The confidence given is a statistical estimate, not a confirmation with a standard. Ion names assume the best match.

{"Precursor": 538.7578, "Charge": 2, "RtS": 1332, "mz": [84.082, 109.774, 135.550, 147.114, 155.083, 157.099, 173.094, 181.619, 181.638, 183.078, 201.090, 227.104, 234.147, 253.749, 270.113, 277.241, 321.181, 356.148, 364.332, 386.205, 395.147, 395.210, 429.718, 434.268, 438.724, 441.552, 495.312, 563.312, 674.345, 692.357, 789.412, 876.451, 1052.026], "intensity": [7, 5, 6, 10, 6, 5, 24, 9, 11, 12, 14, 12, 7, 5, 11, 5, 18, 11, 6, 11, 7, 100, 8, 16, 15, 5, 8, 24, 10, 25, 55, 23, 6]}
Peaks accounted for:
147.114 y1 +K
234.147 y2 +S
321.181 y3 +S
434.268 y4 +L
563.312 y5 +E
692.357 y6 +E
789.412 y7 +P
395.210 y7^2
876.451 y8 +S
438.724 y8^2
201.090 b2 +EA
674.345 y6-H2O
386.205 y7-H2O^2
429.718 y8-H2O^2
183.078 b2-H2O
270.113 b3-H2O
173.094 a2
227.104 internal PE
356.148 internal PEE
84.082 imm. K-NH3
ID: EASPEELSSK (very high)
Modifications: none | Formula: C44H73N11O20 | Mass error: -2.1 ppm | Share of listed intensity explained: 83% | Cleavages seen: 8 of 9 | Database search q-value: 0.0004 | Observed mass: 1075.501 Da | Residues the ladder does not order: E1-A2

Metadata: Species sampled: Arabidopsis thaliana. Experimental condition: genotype: DCS1 overexpression (YFP tag); treatment: immunoprecipitation bait DCS1 (YFP tag). The peptides come from proteins digested with trypsin. Acquisition: HCD on Orbitrap Fusion.